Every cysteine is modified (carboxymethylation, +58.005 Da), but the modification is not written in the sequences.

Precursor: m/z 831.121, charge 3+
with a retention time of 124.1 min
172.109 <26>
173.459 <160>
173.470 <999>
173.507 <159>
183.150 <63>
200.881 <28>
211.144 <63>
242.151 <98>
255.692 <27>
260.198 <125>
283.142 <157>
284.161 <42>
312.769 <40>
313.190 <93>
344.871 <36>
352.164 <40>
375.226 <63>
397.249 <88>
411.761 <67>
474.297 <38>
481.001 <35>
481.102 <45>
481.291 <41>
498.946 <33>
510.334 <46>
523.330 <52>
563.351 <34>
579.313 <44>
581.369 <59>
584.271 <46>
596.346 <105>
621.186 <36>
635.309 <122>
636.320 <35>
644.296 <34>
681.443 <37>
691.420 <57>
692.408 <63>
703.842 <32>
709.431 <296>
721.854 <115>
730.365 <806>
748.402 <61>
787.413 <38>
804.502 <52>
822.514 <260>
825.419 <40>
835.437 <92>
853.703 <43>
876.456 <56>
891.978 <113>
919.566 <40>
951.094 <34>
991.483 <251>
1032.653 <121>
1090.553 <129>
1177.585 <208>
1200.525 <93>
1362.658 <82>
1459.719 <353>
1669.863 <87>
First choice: IQAPSVILPLPGQSVDQLCVDLK
Chance of being right: 0.99
Monoisotopic mass: 2490.3404 Da | Matched intensity: 66% | Neutral mass: 2490.341 Da
Ions assigned:
172.109 <26> "none"
173.459 <160> "none"
173.470 <999> "none"
173.507 <159> "none"
183.150 <63> "int LP-CO"
200.881 <28> "none"
211.144 <63> "int LP"
242.151 <98> "b(2)+"
255.692 <27> "none"
260.198 <125> "y(2)+"
283.142 <157> "int PGQ"
284.161 <42> "int PSV"
312.769 <40> "none"
313.190 <93> "b(3)+"
344.871 <36> "none"
352.164 <40> "none"
375.226 <63> "y(3)+"
397.249 <88> "int PSVI"
411.761 <67> "none"
474.297 <38> "y(4)+"
481.001 <35> "none"
481.102 <45> "none"
481.291 <41> "none"
498.946 <33> "none"
510.334 <46> "int PSVIL"
523.330 <52> "none"
563.351 <34> "none"
579.313 <44> "b(6)-NH3+"
581.369 <59> "none"
584.271 <46> "int PGQSVD"
596.346 <105> "b(6)+"
621.186 <36> "none"
635.309 <122> "y(5)+"
636.320 <35> "none"
644.296 <34> "none"
681.443 <37> "none"
691.420 <57> "b(7)-H2O+"
692.408 <63> "b(7)-NH3+"
703.842 <32> "none"
709.431 <296> "b(7)+"
721.854 <115> "y(13)-NH3++"
730.365 <806> "y(13)++"
748.402 <61> "y(6)+"
787.413 <38> "none"
804.502 <52> "b(8)-H2O+"
822.514 <260> "b(8)+"
825.419 <40> "none"
835.437 <92> "y(15)++"
853.703 <43> "none"
876.456 <56> "y(7)+"
891.978 <113> "y(16)++"
919.566 <40> "b(9)+"
951.094 <34> "none"
991.483 <251> "y(8)+"
1032.653 <121> "b(10)+"
1090.553 <129> "y(9)+"
1177.585 <208> "y(10)+"
1200.525 <93> "none"
1362.658 <82> "y(12)+"
1459.719 <353> "y(13)+"
1669.863 <87> "y(15)+"

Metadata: The sample under study is from Sus scrofa. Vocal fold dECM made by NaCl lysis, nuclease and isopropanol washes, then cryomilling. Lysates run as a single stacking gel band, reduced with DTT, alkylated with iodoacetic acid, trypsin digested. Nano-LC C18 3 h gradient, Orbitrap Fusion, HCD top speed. Recorded for this sample: material: small intestinal submucosa; treatment: decellularized (commercial). Peptides were generated by digestion with trypsin. Data were collected on Orbitrap Fusion.